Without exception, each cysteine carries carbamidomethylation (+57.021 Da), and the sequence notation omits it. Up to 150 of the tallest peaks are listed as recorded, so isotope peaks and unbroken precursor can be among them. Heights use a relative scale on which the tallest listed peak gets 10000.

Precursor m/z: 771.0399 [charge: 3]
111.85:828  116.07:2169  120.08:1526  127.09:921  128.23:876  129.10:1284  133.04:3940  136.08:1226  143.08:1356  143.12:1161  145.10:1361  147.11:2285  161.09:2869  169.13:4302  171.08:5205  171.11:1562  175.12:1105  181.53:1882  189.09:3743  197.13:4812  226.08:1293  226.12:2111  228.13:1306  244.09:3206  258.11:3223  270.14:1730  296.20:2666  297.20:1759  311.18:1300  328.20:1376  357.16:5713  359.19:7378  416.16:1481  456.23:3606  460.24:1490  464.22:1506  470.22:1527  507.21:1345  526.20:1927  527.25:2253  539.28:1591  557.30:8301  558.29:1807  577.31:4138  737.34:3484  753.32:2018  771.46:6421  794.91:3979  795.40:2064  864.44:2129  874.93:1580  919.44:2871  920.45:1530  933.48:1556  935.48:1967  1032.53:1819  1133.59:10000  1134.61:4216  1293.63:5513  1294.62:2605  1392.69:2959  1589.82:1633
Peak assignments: 147.11 (y(1) +K), 359.19 (y(3) +PD), 460.24 (y(4) +T), 557.30 (y(5) +P), 864.44 (y(8) +GHI), 935.48 (y(9) +A), 1133.59 (y(11) +PT), 1293.63 (y(12) +C), 1392.69 (y(13) +V), 794.91 (y(15)^2+ +PV), 874.93 (y(16)^2+ +C), 189.09 (b(2) +ST), 129.10 (y(1)-H2O), 539.28 (y(5)-H2O), 270.14 (y(5)-H2O^2+), 171.08 (b(2)-H2O), 258.11 (b(3)-H2O), 161.09 (a(2)), 169.13 (int PV-CO), 197.13 (int PV), 296.20 (int PVV), 357.16 (int CPV), 456.23 (int CPVV), 464.22 (int PTAGH), 577.31 (int PTAGHI), 133.04 (immonium C(cam)), 558.29 (y(5) isotope), 1134.61 (y(11) isotope)
Candidate peptides:
1. STSSSLCPVVCPTAGHIPTPDK | very high, 99%
Modifications: only the fixed ones; Share of listed intensity explained: 62%; Bond coverage: 12 of 21; Order not fixed by the main ion series: S1-T2, S3-L6, P8-V9, P12-T13, G15-I17, P20-D21

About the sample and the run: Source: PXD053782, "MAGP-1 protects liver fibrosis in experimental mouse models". Source species: Mus musculus. Proteins were cut into peptides with trypsin. Instrument and fragmentation method: LTQ Orbitrap Elite, HCD.